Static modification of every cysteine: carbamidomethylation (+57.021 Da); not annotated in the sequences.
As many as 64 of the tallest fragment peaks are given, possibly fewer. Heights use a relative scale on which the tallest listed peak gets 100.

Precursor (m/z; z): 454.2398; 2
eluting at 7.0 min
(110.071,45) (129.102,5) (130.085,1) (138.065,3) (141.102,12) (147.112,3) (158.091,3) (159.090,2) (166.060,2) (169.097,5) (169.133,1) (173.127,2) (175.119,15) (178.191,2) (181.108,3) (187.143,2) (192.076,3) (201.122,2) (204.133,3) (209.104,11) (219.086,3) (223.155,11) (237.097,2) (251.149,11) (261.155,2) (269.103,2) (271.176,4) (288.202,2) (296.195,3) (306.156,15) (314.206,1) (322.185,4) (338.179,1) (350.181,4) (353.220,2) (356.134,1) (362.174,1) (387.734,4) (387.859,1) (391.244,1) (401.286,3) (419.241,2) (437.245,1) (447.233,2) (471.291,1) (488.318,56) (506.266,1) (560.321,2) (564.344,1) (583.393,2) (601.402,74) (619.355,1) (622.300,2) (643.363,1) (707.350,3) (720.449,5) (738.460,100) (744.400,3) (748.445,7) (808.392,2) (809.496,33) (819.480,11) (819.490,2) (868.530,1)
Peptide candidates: {"VTM(+15.99)LWNK": "probable, 90%"}
Modified residues: oxidation on M3
Monoisotopic mass: 906.4633 Da
Precursor error: +1.9 ppm
Explained intensity: 5%
Bond coverage: 6 of 6
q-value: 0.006
Stretches of unproven order: none
Matched peaks:
129.102 → y1-H2O
130.085 → y1-NH3
147.112 → y1
159.090 → Imm-W
173.127 → a2
201.122 → b2
261.155 → y2
447.233 → y3
560.321 → y4
707.350 → y5
744.400 → y6-CH4SO
808.392 → y6

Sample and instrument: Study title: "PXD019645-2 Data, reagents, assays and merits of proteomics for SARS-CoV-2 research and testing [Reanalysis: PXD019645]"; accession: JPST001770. For digestion, trypsin was used. Acquisition was done on Orbitrap Fusion Lumos.